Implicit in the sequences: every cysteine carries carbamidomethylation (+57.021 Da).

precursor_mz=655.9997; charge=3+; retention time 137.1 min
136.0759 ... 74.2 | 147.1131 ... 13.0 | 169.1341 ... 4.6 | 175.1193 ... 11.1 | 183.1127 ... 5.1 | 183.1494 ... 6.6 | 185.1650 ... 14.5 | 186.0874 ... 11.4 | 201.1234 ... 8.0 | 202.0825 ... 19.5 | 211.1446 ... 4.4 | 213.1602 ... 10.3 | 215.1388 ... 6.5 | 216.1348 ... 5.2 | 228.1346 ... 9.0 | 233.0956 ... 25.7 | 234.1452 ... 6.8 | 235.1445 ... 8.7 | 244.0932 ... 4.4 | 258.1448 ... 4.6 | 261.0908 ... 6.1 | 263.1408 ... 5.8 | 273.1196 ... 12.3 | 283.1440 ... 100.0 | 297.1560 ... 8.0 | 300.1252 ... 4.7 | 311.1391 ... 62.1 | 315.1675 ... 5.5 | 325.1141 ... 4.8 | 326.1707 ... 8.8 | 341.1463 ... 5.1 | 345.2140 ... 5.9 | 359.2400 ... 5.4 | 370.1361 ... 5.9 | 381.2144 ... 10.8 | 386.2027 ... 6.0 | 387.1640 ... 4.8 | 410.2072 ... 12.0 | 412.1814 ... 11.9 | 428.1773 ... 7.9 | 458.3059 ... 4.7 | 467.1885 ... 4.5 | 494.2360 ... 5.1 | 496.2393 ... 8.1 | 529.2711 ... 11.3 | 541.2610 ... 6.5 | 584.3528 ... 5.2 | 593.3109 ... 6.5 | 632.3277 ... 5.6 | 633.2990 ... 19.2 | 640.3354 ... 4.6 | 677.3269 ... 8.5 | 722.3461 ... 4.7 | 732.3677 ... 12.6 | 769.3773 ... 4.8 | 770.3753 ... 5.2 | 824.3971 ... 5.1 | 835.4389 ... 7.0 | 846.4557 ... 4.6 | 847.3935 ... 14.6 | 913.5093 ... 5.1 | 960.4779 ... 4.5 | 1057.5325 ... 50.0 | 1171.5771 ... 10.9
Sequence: FYVLSNANPLDVHDFSK - firm
Elemental formula: C91H132N22O27; Theoretical neutral mass: 1964.9632 Da; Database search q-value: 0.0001; Protein match: Peptide transporter family 2 (pept-2, Q17758); Residues: 575-591; Observed mass: 1964.977 Da
Peak identities:
136.0759 → imm Y
147.1131 → y1
183.1127 → int. LS-H2O
183.1494 → int. PL-CO
185.1650 → int. VL-CO
186.0874 → int. NA
201.1234 → int. LS
202.0825 → int. SN
211.1446 → int. PL
213.1602 → int. VL
216.1348 → y2-H2O
234.1452 → y2
235.1445 → int. YV-CO
263.1408 → int. YV
273.1196 → int. SNA
283.1440 → a2
297.1560 → int. LSN-H2O
311.1391 → b2
315.1675 → int. LSN
326.1707 → int. PLD
381.2144 → y3
386.2027 → int. LSNA
387.1640 → int. SNAN
410.2072 → b3
467.1885 → int. DVHD
496.2393 → y4
529.2711 → y9++
633.2990 → y5
677.3269 → int. PLDVHD
722.3461 → y13++
732.3677 → y6
770.3753 → y14-NH3++
847.3935 → y7
960.4779 → y8
1057.5325 → y9
1171.5771 → y10

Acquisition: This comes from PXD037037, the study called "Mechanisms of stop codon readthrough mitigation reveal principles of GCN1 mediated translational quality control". Organisms in this study: Caenorhabditis elegans and Homo sapiens. The proteins were cleaved with trypsin. Mass spectrometer Q Exactive HF, fragmentation HCD.